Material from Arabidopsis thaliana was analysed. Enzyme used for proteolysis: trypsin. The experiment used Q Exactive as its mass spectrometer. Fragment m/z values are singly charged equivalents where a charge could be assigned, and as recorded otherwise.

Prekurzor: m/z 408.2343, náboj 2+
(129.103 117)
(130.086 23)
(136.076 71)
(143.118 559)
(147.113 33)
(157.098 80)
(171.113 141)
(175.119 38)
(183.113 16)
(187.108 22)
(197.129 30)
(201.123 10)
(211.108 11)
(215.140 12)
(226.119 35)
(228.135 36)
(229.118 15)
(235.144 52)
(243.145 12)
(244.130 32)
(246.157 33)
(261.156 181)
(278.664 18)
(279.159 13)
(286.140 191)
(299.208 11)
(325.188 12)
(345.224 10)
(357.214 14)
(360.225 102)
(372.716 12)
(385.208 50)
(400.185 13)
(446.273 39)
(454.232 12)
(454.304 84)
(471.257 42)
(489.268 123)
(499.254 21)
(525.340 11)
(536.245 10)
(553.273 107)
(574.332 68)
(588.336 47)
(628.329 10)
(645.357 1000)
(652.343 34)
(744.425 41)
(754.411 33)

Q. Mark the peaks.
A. 147.113 (y1+ +K), 261.156 (y2+ +N), 360.225 (y3+ +V), 489.268 (y4+ +E), 588.336 (y5+ +V), 645.357 (y6+ +G), 744.425 (y7+ +V), 372.716 (y7++), 171.113 (b2+ +AV), 228.135 (b3+ +G), 129.103 (y1-H2O+), 130.086 (y1-NH3+), 243.145 (y2-H2O+), 244.130 (y2-NH3+), 471.257 (y4-H2O+), 628.329 (y6-NH3+), 143.118 (a2+), 157.098 (int(VG)), 201.123 (int(VE-CO)), 211.108 (int(VE-H2O)), 229.118 (int(VE)), 286.140 (int(GVE)), 385.208 (int(VGVE))

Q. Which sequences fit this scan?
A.
  AVGVEVNK	0.99

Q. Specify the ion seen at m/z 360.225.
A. The peak at m/z 360.225 is the ion y3+, which here means the last 3 residues (VNK), charge 1+.

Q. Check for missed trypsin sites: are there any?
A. The peptide contains none.

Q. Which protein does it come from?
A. Large ribosomal subunit protein eL21z/eL21y (RPL21A, Q43291), residues 71 to 78 (other genes whose proteins hold it: 5).